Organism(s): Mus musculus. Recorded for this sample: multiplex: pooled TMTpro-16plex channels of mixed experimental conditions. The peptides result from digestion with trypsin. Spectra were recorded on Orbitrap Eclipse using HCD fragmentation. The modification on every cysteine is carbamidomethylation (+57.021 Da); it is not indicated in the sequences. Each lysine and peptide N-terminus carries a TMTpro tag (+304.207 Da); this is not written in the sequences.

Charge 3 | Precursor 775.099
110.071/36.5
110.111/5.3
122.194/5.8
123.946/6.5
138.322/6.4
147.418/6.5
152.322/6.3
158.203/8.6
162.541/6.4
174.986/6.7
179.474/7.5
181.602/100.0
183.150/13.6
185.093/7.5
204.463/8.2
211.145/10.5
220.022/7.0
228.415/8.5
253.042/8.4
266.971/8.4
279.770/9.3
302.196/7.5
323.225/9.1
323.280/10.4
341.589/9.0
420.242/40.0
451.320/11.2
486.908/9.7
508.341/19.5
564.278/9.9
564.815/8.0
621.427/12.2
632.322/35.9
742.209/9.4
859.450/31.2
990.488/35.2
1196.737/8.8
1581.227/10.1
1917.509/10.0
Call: DPDINMHPLFFALGK
Probability: 99%
Chemical formula: C96[13C]14H169N21[15N]4O27S; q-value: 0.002; Protein match: Acyl-CoA (8-3)-desaturase (Fads1, Q920L1); Taxon: Mus musculus; Neutral mass: 2322.275 Da; Order not fixed by the main ion series: P2-D3, I4-N5, P8-A12
Identified fragments: 420.242 [b1] | 110.071 [immonium H] | 632.322 [b3] | 990.488 [b6] | 859.450 [b5] | 508.341 [y2] | 183.150 [int. PL-CO] | 621.427 [y3] | 451.320 [y1] | 211.145 [int. PL] | 564.278 [b7++] | 1196.737 [y8]